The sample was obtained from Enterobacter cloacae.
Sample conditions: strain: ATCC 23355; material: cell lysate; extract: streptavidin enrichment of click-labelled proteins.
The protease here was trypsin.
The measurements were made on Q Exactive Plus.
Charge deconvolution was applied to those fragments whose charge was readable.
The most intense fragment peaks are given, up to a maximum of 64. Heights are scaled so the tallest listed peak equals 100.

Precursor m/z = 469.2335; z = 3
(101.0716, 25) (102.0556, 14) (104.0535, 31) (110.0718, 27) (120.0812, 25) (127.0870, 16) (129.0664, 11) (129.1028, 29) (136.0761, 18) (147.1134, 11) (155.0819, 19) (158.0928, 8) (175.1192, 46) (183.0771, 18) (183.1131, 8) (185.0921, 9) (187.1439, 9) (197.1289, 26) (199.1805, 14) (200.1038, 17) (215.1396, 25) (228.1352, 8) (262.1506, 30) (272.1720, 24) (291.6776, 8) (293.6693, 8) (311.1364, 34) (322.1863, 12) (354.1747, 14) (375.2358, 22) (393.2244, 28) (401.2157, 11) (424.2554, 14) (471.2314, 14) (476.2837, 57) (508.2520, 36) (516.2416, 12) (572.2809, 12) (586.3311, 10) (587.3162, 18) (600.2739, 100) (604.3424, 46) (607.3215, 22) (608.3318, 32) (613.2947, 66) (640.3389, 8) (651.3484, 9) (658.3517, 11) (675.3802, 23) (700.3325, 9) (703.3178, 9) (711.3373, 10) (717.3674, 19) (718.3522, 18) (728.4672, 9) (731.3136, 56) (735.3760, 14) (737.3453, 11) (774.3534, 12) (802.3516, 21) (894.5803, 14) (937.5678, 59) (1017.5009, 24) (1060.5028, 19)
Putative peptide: NRAEEMAQTISR
Confidence in the match: 0.99
PTMs: none; Elemental formula: C55H96N20O21S; Bonds covered: 8 of 11; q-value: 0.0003; Residues the ladder does not order: N1-E4
Identified fragments: 175.1192 y1+, 262.1506 y2+, 375.2358 y3+, 476.2837 y4+, 604.3424 y5+, 675.3802 y6+, 471.2314 b4+, 600.2739 b5+, 731.3136 b6+, 802.3516 b7+, 158.0928 y1-NH3+, 586.3311 y5-H2O+, 587.3162 y5-NH3+, 293.6693 y5-H2O++, 658.3517 y6-NH3+, 572.2809 a5+, 703.3178 a6+, 774.3534 a7+, 101.0716 Q immonium, 102.0556 E immonium, 104.0535 M immonium